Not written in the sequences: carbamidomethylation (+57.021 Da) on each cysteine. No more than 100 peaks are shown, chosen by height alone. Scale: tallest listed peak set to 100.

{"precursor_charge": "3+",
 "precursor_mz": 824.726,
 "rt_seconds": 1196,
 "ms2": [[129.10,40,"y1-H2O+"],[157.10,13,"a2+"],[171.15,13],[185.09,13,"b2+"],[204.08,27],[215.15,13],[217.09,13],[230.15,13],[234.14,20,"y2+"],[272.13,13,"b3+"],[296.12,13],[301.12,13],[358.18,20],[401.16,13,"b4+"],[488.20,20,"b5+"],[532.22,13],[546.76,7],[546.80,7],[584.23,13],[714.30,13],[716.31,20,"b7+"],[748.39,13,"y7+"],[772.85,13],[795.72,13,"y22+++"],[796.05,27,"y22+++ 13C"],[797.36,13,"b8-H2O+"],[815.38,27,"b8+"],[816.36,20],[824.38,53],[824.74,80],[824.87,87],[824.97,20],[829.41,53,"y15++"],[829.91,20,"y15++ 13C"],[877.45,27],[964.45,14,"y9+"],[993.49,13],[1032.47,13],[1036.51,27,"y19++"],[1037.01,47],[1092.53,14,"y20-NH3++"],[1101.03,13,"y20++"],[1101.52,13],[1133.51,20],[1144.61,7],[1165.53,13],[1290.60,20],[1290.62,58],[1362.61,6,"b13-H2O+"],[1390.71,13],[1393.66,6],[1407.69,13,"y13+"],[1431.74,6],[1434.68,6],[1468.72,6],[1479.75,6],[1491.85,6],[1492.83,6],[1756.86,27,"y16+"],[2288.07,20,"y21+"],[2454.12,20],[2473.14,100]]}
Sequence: SPSESEVVSYDSLKSETADNLSK
How sure: fairly high, 90%
Runners-up: -
Formula: C103H166N26O44
Calculated mass: 2471.1551 Da
Cleavages seen: 11 of 22
Neutral mass: 2471.156 Da

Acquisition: Recorded for this sample: organism: Schwanniomyces etchellsii; strain: CECT 11406; material: yeast cells. Proteins were digested with trypsin. Instrument | TripleTOF 6600+.